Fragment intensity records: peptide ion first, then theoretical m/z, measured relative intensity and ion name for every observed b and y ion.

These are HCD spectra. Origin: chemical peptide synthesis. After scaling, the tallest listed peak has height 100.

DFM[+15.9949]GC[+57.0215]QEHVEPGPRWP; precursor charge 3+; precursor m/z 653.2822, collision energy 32
116.071|12 = y1
263.103|21 = b2
278.156|1 = y4^2
302.150|3 = y2
355.193|17 = y6^2
410.138|13 = b3
467.159|1 = b4
537.778|8 = y9^2
555.304|6 = y4
602.299|2 = y10^2
612.325|9 = y5
666.328|4 = y11^2
709.378|100 = y6
746.344|7 = y12^2
774.854|47 = y13^2
838.421|24 = y7
848.372|18 = y14^2
937.489|12 = y8
1074.548|7 = y9
1203.591|3 = y10

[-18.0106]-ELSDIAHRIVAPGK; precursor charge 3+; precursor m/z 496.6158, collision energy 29
147.113|11 = y1
204.134|5 = y2
225.123|12 = b2
301.187|34 = y3
312.155|10 = b3
370.742|17 = y7^2
372.224|14 = y4
427.182|27 = b4
439.272|41 = y8^2
452.735|16 = b8^2
471.293|6 = y5
474.791|100 = y9^2
509.277|12 = b9^2
531.333|43 = y10^2
540.266|6 = b5
558.812|13 = b10^2
584.377|4 = y6
588.846|31 = y11^2
594.330|20 = b11^2
611.304|2 = b6
632.362|50 = y12^2
642.857|2 = b12^2
671.367|20 = b13^2
740.478|1 = y7
748.362|2 = b7
904.464|2 = b8
948.574|1 = y9
1116.616|2 = b10
1187.653|2 = b11

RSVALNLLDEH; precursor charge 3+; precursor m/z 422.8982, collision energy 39
156.077|100 = y1
244.140|6 = b2
285.119|18 = y2
343.209|24 = b3
400.146|25 = y3
414.246|94 = b4
513.230|12 = y4
527.330|24 = b5
626.314|2 = y5
641.373|24 = b6

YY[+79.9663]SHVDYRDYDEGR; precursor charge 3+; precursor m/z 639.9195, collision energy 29
175.119|1 = y1
232.140|8 = y2
361.183|11 = y3
407.100|11 = b2
476.210|1 = y4
494.132|4 = b3
537.236|100 = y8^2
594.749|11 = y9^2
631.191|4 = b4
639.273|29 = y5
640.243|71 = b9^2
644.284|12 = y10^2
712.813|9 = y11^2
730.260|5 = b5
754.300|3 = y6
756.329|37 = y12^2
779.288|8 = b11^2
843.809|3 = b12^2
845.287|32 = b6
877.844|11 = y13^2

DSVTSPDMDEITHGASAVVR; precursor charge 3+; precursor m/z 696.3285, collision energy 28
175.119|6 = y1
203.066|9 = b2
302.135|5 = b3
403.182|9 = b4
531.325|2 = y5
570.312|4 = y11^2
659.383|13 = y7
693.346|9 = y13^2
750.859|7 = y14^2
796.442|11 = y8
799.386|100 = y15^2
842.902|49 = y16^2
893.425|61 = y17^2
897.490|15 = y9
942.960|5 = y18^2
1010.574|5 = y10
1139.617|2 = y11
1254.644|1 = y12

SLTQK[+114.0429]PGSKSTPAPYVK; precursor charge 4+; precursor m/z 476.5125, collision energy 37
147.113|29 = y1
201.123|34 = b2
246.181|37 = y2
253.652|15 = y4^2
302.171|7 = b3
336.687|1 = b5^2
337.697|8 = y6^2
388.221|2 = y7^2
409.245|20 = y3
411.228|1 = y12^3
430.230|4 = b4
457.241|5 = b8^2
506.297|100 = y4
539.301|2 = y10^2
567.811|3 = y11^2
568.309|3 = y15^3
577.334|11 = y5
615.328|3 = b11^2
616.338|26 = y12^2
672.367|6 = b5
674.387|35 = y6
699.373|3 = b13^2
737.407|5 = y13^2
775.435|7 = y7
801.436|3 = y14^2
826.442|1 = b7
862.467|15 = y8
990.562|2 = y9
1077.594|2 = y10
1134.615|3 = y11
1231.668|3 = y12

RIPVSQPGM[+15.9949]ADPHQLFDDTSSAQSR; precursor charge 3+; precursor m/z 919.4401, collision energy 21
701.848|2 = b13^2
736.358|2 = y7
765.878|5 = b14^2
794.871|100 = y14^2
822.420|5 = b15^2
851.385|2 = y8
953.467|2 = b17^2
1113.481|2 = y10
1168.578|34 = b11
1226.565|2 = y11

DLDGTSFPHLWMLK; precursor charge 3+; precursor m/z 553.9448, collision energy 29
147.113|24 = y1
229.118|45 = b2
260.197|12 = y2
344.145|9 = b3
391.237|12 = y3
414.233|9 = y6^2
462.760|42 = y7^2
536.294|12 = y8^2
577.317|18 = y4
579.810|15 = y9^2
630.334|9 = y10^2
658.845|33 = y11^2
690.401|12 = y5
716.358|55 = y12^2
827.460|12 = y6
924.512|100 = y7
1071.581|12 = y8
1158.613|15 = y9

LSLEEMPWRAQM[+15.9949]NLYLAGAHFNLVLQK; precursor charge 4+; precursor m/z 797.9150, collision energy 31
147.113|28 = y1
201.123|68 = b2
244.166|3 = y4^2
275.171|24 = y2
314.207|3 = b3
388.255|28 = y3
443.250|15 = b4
487.324|7 = y4
499.793|21 = y8^2
535.311|8 = y9^2
563.822|18 = y10^2
572.293|11 = b5
599.341|25 = y11^2
655.883|15 = y12^2
703.333|8 = b6
714.451|14 = y6
737.414|19 = y13^2
797.091|4 = y20^3
801.874|10 = b13^2
829.442|100 = y21^3
850.978|4 = y15^2
861.519|21 = y7
873.122|31 = y22^3
901.445|10 = b23^3
916.137|47 = y23^3
924.495|11 = y16^2
959.151|35 = y24^3
996.846|17 = y25^3
998.578|24 = y8
1025.856|15 = y26^3
1069.615|4 = y9
1126.637|33 = y10
1197.674|33 = y11
1243.660|4 = y21^2
1310.758|15 = y12
1473.821|4 = y13